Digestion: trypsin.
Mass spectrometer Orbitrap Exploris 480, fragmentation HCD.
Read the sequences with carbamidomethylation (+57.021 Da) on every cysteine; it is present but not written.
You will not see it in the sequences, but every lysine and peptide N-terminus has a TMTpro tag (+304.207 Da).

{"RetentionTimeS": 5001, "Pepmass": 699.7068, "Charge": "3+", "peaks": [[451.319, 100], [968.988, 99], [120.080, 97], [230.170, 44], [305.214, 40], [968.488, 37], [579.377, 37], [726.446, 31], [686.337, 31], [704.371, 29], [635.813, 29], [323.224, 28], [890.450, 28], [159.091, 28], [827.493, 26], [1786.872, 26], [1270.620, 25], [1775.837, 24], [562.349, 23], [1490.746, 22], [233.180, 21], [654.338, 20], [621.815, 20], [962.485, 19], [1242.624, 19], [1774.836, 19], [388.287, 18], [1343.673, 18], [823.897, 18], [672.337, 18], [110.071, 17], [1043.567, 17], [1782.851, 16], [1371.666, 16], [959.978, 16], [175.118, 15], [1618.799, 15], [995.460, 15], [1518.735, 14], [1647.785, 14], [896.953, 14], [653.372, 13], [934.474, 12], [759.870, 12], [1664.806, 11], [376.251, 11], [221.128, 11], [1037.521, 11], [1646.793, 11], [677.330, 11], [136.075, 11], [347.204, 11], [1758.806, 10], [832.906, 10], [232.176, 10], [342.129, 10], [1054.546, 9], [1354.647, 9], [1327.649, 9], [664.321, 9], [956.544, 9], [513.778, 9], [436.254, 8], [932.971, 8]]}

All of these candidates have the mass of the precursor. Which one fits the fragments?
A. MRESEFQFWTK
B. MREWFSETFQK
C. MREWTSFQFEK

B, that is, MREWFSETFQK. How many b and y ions does each candidate match? 4 for A, 16 for B and 6 for C.

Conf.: 99%
Peak labels: 120.080 is immonium F; 159.091 is immonium W; 305.214 is whole tag; 436.254 is b1; 451.319 is y1; 513.778 is y6-NH3++; 562.349 is y2-NH3; 579.377 is y2; 635.813 is b7++; 677.330 is b8-H2O++; 686.337 is b8++; 704.371 is b3-NH3; 726.446 is y3; 759.870 is b9++; 823.897 is b10++; 827.493 is y4; 890.450 is b4-NH3; 956.544 is y5; 1037.521 is b5-NH3; 1043.567 is y6; 1054.546 is b5; 1242.624 is a7; 1270.620 is b7; 1343.673 is a8; 1354.647 is b8-NH3; 1371.666 is b8; 1490.746 is a9; 1518.735 is b9; 1618.799 is a10; 1646.793 is b10; 1647.785 is b10 13C